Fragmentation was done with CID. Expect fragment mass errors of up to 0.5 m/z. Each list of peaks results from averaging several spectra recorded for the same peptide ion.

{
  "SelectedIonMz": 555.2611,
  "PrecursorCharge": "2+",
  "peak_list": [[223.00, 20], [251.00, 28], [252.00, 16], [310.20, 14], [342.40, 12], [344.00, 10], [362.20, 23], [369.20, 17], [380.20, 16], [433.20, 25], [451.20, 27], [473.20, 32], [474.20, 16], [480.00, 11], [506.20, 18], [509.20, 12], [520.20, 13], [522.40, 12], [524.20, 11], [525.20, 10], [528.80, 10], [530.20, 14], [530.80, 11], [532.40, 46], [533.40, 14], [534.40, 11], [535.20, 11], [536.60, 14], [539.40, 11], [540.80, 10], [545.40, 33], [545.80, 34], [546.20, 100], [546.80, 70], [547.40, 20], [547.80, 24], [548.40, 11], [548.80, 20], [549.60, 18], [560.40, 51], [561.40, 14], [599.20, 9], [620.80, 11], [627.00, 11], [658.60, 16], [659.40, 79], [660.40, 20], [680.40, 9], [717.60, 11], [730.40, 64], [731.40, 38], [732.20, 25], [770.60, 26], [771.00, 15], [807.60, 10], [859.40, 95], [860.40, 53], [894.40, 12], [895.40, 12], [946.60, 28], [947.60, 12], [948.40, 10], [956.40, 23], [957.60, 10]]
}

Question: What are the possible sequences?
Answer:
#1 YSEAVSYYK (secure)

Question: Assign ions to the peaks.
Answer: 251.00: b2; 310.20: y2; 362.20: b3-H2O; 380.20: b3; 433.20: b4-H2O; 451.20: b4; 473.20: y3; 546.20: p-H2O^2; 560.40: y4; 561.40: y4 iso1; 659.40: y5; 660.40: y5 iso1; 730.40: y6; 731.40: y6 iso1; 859.40: y7; 860.40: y7 iso1; 946.60: y8; 947.60: y8 iso1

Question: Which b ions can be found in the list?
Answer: b2, b3 and b4.

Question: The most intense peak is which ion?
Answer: The m/z 546.20 peak is p-H2O^2, meaning the whole peptide after loss of water.